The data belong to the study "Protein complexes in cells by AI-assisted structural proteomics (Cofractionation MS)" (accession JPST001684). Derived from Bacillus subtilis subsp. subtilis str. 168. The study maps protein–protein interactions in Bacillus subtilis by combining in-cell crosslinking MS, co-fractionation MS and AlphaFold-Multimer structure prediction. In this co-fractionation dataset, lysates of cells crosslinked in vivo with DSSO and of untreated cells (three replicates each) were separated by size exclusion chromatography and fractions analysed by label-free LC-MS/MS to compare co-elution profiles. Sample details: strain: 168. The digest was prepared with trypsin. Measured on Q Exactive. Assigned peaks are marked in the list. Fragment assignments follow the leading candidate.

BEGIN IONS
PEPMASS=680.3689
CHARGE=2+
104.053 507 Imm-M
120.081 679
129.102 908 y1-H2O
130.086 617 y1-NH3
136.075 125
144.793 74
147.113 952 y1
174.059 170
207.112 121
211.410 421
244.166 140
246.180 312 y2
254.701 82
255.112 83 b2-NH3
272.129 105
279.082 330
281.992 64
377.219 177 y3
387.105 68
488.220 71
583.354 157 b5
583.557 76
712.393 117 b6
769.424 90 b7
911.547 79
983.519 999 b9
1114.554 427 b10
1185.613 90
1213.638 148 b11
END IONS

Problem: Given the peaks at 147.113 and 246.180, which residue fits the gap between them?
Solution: The spacing of 99.067 matches valine (V), whose residue mass is 99.068.

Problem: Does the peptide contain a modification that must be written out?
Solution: Yes. To be listed: deamidation on N9.

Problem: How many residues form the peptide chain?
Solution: Its length is 12 residues.

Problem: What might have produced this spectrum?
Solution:
#1 DRVLVEGVN(+0.98)MVK (confident, 98%)

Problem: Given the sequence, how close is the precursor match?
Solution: The expected m/z is 680.3687, making the error +0.3 ppm.

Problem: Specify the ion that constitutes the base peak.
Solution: The ion b9 gives the peak at m/z 983.519; it corresponds to the first 9 residues (DRVLVEGVN), charge 1+.

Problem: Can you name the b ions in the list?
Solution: b5, b6, b7, b9, b10 and b11.